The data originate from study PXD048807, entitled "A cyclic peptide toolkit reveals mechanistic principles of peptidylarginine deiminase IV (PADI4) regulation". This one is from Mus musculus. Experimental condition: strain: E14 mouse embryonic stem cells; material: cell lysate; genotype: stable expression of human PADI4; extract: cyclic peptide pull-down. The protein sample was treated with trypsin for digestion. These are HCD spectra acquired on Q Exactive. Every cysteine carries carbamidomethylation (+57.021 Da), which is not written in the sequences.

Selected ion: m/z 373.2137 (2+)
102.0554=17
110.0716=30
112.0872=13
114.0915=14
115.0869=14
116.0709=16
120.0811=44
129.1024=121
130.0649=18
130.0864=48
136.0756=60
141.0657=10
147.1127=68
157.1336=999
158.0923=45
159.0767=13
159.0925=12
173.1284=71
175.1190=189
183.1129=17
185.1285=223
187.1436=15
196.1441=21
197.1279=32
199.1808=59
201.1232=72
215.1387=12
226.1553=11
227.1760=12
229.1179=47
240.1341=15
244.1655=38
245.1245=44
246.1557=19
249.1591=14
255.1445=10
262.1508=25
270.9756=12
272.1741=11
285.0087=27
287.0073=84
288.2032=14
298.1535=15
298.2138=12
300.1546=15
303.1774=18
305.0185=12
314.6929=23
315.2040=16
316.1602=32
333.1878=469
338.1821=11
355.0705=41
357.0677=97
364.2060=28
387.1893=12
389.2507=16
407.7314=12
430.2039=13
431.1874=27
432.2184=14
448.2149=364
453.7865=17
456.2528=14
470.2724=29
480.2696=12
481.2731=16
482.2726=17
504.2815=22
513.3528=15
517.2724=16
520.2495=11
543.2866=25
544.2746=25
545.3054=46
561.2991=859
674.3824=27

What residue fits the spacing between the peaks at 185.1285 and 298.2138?
Gap: 113.0853 | Match: leucine or isoleucine (L/I) | Residue mass: 113.0841

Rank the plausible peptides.
AILDASR
Estimated confidence: 0.99

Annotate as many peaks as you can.
imm R-NH3 (112.0872), int. AS-H2O (141.0657), a2 (157.1336), y1-NH3 (158.0923), int. AS (159.0767), y1 (175.1190), b2 (185.1285), int. IL-CO (199.1808), int. LD-CO (201.1232), int. IL (227.1760), int. LD (229.1179), y2-NH3 (245.1245), y2 (262.1508), b3 (298.2138), int. LDA (300.1546), y3-NH3 (316.1602), y3 (333.1878), prec-H2O²⁺ (364.2060), int. LDAS (387.1893), y4-H2O (430.2039), y4-NH3 (431.1874), y4 (448.2149), y5-H2O (543.2866), y5-NH3 (544.2746), y5 (561.2991), y6 (674.3824)

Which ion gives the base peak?
m/z 157.1336 is a2: the first 2 residues (AI), charge 1+, minus CO.

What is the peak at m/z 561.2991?
m/z 561.2991 is due to y5, that is, the last 5 residues (LDASR), charge 1+.